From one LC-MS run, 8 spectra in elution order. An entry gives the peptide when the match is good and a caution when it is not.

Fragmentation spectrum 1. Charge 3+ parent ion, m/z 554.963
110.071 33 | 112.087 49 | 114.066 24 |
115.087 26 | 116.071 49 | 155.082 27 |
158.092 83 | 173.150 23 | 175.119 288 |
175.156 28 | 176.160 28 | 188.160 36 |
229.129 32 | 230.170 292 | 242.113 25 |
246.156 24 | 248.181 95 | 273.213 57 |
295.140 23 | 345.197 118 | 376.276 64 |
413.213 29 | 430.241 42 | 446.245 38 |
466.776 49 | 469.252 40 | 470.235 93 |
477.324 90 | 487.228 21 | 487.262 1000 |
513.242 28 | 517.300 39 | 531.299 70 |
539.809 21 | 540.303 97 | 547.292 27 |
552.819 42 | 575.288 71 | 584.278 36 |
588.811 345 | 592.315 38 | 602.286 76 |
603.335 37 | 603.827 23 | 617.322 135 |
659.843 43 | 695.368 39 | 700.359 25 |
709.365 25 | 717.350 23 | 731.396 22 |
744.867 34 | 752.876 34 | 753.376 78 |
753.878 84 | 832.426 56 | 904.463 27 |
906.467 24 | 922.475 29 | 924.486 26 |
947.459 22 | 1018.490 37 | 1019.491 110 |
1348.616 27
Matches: {"(+229.16)-DTEK(+229.16)EN(+0.98)GPSAR": "high"}
Share of listed intensity explained: 66%
Residues whose order the peaks leave open: P8-S9
Fragment ions: [(175.119, "y1"), (246.156, "y2"), (430.241, "y4"), (487.262, "y5"), (602.286, "y6"), (659.843, "y10(2+)"), (345.197, "b1"), (446.245, "b2"), (575.288, "b3"), (466.776, "b4(2+)"), (531.299, "b5(2+)"), (588.811, "b6(2+)"), (617.322, "b7(2+)"), (709.365, "b9(2+)"), (158.092, "y1-17"), (229.129, "y2-17"), (413.213, "y4-17"), (469.252, "y5-18"), (470.235, "y5-17"), (584.278, "y6-18"), (700.359, "b9-18(2+)"), (547.292, "a3"), (155.082, "internal GP"), (242.113, "internal GPS"), (112.087, "Imm-R-17"), (230.170, "intact tag")]

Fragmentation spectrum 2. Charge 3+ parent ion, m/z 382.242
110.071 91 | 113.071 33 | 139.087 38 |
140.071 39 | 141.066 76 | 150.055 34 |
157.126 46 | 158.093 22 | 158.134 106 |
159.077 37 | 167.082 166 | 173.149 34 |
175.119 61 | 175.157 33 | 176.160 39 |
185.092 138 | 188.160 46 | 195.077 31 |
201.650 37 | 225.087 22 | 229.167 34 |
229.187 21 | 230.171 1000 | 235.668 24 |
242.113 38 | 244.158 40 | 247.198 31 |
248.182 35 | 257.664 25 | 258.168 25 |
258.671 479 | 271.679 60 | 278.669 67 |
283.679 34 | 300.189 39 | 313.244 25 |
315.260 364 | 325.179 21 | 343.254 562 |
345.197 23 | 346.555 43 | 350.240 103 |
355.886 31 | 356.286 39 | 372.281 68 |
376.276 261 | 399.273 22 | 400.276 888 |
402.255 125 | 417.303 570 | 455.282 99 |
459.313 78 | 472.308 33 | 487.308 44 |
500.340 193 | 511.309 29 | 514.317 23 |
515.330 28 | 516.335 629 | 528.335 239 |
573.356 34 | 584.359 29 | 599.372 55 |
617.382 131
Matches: {"(+229.16)-IGQTGT(-18.01)K(+229.16)": "fairly high"}
Share of listed intensity explained: 66%
Residues whose order the peaks leave open: none
Fragment ions: [(376.276, "y1"), (459.313, "y2"), (516.335, "y3"), (258.671, "y3(2+)"), (617.382, "y4"), (343.254, "b1"), (400.276, "b2"), (528.335, "b3"), (599.372, "y4-18"), (300.189, "y4-18(2+)"), (511.309, "b3-17"), (315.260, "a1"), (372.281, "a2"), (500.340, "a3"), (113.071, "internal GT(-18.01)-28"), (141.066, "internal GT(-18.01)"), (159.077, "internal TG"), (242.113, "internal TGT(-18.01)"), (230.171, "intact tag")]

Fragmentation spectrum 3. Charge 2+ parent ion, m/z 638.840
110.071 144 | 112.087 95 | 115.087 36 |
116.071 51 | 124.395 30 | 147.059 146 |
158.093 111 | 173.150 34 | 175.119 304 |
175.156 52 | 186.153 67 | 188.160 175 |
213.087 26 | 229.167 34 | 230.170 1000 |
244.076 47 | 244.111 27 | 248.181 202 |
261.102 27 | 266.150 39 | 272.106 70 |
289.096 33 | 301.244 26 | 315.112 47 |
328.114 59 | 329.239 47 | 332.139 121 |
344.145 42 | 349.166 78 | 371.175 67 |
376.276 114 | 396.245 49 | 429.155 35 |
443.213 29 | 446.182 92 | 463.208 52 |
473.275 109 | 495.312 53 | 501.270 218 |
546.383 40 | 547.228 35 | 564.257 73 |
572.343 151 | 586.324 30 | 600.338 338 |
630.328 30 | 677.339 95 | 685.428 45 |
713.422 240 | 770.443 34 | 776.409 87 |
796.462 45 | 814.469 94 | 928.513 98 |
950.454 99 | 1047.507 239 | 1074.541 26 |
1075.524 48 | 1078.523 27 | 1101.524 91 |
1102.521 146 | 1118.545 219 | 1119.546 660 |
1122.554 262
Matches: {"[+229.1629]-PC[+71.0371]VLTNC[+71.0371]R": "fairly high"}
Fragment ions: [(175.119, "y1"), (349.166, "y2"), (463.208, "y3"), (564.257, "y4"), (677.339, "y5"), (776.409, "y6"), (950.454, "y7"), (501.270, "b2"), (600.338, "b3"), (713.422, "b4"), (814.469, "b5"), (928.513, "b6"), (158.093, "y1-17"), (332.139, "y2-17"), (446.182, "y3-17"), (547.228, "y4-17"), (796.462, "b5-18"), (473.275, "a2"), (572.343, "a3"), (685.428, "a4"), (630.328, "precursor-17(2+)"), (112.087, "Imm-R-17"), (230.170, "intact tag")]

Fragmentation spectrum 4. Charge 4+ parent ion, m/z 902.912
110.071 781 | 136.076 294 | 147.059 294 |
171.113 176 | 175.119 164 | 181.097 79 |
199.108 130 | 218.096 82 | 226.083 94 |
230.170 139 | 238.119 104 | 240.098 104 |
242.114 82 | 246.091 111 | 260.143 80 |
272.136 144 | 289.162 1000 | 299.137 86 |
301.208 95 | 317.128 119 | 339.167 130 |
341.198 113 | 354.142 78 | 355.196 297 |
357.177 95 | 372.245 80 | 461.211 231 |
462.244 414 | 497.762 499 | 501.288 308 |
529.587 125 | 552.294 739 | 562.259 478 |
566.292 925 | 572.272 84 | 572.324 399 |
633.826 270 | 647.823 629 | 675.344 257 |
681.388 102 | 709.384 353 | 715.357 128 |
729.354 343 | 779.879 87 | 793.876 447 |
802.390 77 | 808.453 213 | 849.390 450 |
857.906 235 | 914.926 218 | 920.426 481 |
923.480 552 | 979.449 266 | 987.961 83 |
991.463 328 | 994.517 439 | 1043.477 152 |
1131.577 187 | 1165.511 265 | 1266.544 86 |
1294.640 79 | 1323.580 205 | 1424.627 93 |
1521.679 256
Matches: {"[+229.1629]-AAEAHVDAHYYEQNEQPTGTC[+71.0371]AAC[+71.0371]ITGDNR isolated at M+2": "fairly high"}
Fragment ions: [(175.119, "y1"), (289.162, "y2"), (461.211, "y4"), (562.259, "y5"), (675.344, "y6"), (849.390, "y7"), (920.426, "y8"), (991.463, "y9"), (1165.511, "y10"), (1323.580, "y12"), (1424.627, "y13"), (1521.679, "y14"), (301.208, "b1"), (372.245, "b2"), (501.288, "b3"), (572.324, "b4"), (709.384, "b5"), (355.196, "b5(2+)"), (808.453, "b6"), (923.480, "b7"), (462.244, "b7(2+)"), (994.517, "b8"), (497.762, "b8(2+)"), (1131.577, "b9"), (566.292, "b9(2+)"), (1294.640, "b10"), (647.823, "b10(2+)"), (729.354, "b11(2+)"), (793.876, "b12(2+)"), (529.587, "b12(3+)"), (857.906, "b13(2+)"), (572.272, "b13(3+)"), (914.926, "b14(2+)"), (979.449, "b15(2+)"), (1043.477, "b16(2+)"), (272.136, "y2-17"), (681.388, "a5"), (171.113, "internal PT-28"), (181.097, "internal PT-18"), (199.108, "internal PT"), (218.096, "internal C[+71.0371]A-28"), (246.091, "internal C[+71.0371]A"), (317.128, "internal C[+71.0371]AA"), (357.177, "internal PTGT"), (110.071, "Imm-H"), (136.076, "Imm-Y"), (230.170, "intact tag")]

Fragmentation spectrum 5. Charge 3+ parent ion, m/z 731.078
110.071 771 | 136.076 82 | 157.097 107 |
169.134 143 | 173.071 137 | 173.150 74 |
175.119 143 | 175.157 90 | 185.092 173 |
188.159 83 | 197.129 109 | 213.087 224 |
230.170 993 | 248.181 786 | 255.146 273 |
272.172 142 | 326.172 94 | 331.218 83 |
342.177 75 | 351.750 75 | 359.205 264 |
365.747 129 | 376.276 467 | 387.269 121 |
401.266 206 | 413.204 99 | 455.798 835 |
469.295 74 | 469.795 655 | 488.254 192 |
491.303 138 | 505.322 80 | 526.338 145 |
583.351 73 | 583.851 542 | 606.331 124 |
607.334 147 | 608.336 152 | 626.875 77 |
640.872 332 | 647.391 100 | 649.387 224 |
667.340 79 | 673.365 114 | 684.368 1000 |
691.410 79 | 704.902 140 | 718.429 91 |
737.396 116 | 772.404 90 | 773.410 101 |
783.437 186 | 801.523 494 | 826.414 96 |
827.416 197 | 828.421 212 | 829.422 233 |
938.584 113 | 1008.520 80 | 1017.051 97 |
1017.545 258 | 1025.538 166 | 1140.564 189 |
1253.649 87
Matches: {"(+229.16)-EEIEK(+229.16)EEQAAAEK(+229.16)": "medium"}
Fragment ions: [(376.276, "y1"), (505.322, "y2"), (647.391, "y4"), (718.429, "y5"), (488.254, "b2"), (673.365, "b7(2+)"), (737.396, "b8(2+)"), (331.218, "a1"), (230.170, "intact tag")]

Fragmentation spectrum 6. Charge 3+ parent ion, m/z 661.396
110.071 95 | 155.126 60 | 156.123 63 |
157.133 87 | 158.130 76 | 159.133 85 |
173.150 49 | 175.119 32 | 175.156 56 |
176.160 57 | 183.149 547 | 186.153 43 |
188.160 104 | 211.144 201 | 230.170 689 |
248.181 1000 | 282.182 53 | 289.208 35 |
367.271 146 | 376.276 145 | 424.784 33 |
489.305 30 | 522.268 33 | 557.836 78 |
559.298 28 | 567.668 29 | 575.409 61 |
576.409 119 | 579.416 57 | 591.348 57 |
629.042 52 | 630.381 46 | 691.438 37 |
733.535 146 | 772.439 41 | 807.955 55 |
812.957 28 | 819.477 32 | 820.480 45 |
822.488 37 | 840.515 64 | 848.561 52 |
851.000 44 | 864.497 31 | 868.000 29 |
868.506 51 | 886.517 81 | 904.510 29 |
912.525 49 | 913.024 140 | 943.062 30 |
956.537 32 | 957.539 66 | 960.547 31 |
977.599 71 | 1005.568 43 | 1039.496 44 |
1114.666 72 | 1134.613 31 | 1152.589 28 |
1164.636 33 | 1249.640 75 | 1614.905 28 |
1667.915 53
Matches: {"(+229.16)-PLAGNSVHEDK(+229.16)K(+229.16)": "medium"}
Fragment ions: [(376.276, "y1"), (733.535, "y2"), (367.271, "y2(2+)"), (848.561, "y3"), (424.784, "y3(2+)"), (977.599, "y4"), (489.305, "y4(2+)"), (1114.666, "y5"), (557.836, "y5(2+)"), (868.506, "b7"), (1005.568, "b8"), (1134.613, "b9"), (1249.640, "b10"), (819.477, "y11-18(2+)"), (559.298, "b9-17(2+)"), (840.515, "a7"), (110.071, "Imm-H"), (230.170, "intact tag")]

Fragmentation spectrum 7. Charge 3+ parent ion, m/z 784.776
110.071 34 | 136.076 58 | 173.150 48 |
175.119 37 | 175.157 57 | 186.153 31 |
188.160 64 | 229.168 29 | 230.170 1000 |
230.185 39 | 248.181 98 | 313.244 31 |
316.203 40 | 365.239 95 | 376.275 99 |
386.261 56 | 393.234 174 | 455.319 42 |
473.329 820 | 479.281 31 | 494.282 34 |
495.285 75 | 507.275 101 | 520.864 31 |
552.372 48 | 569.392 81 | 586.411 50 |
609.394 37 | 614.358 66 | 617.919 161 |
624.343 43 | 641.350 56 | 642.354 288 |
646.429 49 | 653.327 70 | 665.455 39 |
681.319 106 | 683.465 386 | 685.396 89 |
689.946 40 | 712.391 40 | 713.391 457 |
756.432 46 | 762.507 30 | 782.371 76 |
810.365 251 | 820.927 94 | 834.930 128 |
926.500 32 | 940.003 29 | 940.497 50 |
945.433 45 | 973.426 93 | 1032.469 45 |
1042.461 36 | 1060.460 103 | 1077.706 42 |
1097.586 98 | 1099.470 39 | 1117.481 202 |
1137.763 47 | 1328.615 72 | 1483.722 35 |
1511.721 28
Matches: {"[+229.1629]-YNC[+71.0371]EYSGPPK[+229.1629]PLPK[+229.1629] isolated at M+1": "fairly high"}
Fragment ions: [(376.275, "y1"), (473.329, "y2"), (586.411, "y3"), (683.465, "y4"), (520.864, "y5(2+)"), (1137.763, "y6"), (569.392, "y6(2+)"), (617.919, "y7(2+)"), (646.429, "y8(2+)"), (689.946, "y9(2+)"), (393.234, "b1"), (507.275, "b2"), (681.319, "b3"), (810.365, "b4"), (973.426, "b5"), (1060.460, "b6"), (1117.481, "b7"), (834.930, "b10(2+)"), (940.003, "b12(2+)"), (455.319, "y2-18"), (665.455, "y4-18"), (1042.461, "b6-18"), (1099.470, "b7-18"), (365.239, "a1"), (479.281, "a2"), (653.327, "a3"), (782.371, "a4"), (945.433, "a5"), (1032.469, "a6"), (552.372, "internal PPK[+229.1629]"), (609.394, "internal GPPK[+229.1629]"), (762.507, "internal PPK[+229.1629]PL"), (136.076, "Imm-Y"), (230.170, "intact tag"), (940.497, "b12(2+) isotope")]

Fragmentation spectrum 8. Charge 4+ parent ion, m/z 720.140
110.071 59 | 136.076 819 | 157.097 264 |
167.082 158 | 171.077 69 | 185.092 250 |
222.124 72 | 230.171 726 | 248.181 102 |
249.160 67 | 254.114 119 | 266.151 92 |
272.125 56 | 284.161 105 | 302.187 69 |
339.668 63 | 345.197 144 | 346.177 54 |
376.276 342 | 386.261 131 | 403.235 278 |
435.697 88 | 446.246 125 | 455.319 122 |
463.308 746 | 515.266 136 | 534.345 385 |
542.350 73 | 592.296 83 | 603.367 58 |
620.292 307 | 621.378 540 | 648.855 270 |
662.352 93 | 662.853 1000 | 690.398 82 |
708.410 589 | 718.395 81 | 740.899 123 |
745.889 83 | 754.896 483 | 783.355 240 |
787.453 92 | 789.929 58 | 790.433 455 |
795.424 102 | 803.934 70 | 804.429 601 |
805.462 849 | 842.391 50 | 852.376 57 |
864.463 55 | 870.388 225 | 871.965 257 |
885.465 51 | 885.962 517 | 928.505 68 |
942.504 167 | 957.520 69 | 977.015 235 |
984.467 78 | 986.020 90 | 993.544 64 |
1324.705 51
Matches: {"[+229.1629]-DTC[+71.0371]YSPK[+229.1629]PSVYLSTPSSASK[+229.1629] isolated at M+1": "fairly high"}
Fragment ions: [(376.276, "y1"), (463.308, "y2"), (534.345, "y3"), (621.378, "y4"), (708.410, "y5"), (805.462, "y6"), (403.235, "y6(2+)"), (993.544, "y8"), (345.197, "b1"), (446.246, "b2"), (620.292, "b3"), (783.355, "b4"), (870.388, "b5"), (1324.705, "b7"), (662.853, "b7(2+)"), (754.896, "b9(2+)"), (804.429, "b10(2+)"), (885.962, "b11(2+)"), (942.504, "b12(2+)"), (986.020, "b13(2+)"), (603.367, "y4-18"), (302.187, "y4-18(2+)"), (690.398, "y5-18"), (787.453, "y6-18"), (852.376, "b5-18"), (745.889, "b9-18(2+)"), (795.424, "b10-18(2+)"), (977.015, "b13-18(2+)"), (592.296, "a3"), (842.391, "a5"), (157.097, "internal SP-28"), (167.082, "internal SP-18"), (185.092, "internal SP"), (254.114, "internal PSS-18"), (266.151, "internal PSV-18"), (272.125, "internal PSS"), (284.161, "internal PSV"), (455.319, "internal PK[+229.1629]"), (542.350, "internal SPK[+229.1629]"), (136.076, "Imm-Y"), (230.171, "intact tag")]

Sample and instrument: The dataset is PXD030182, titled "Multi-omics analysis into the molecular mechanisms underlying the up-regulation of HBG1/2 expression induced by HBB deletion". The sample material stems from Homo sapiens. Recorded for this sample: strain: HUDEP2; material: cells; mixed conditions: wild type and HBB knockout. Proteins were cut into peptides with trypsin. Instrument and fragmentation method: LTQ Orbitrap, HCD.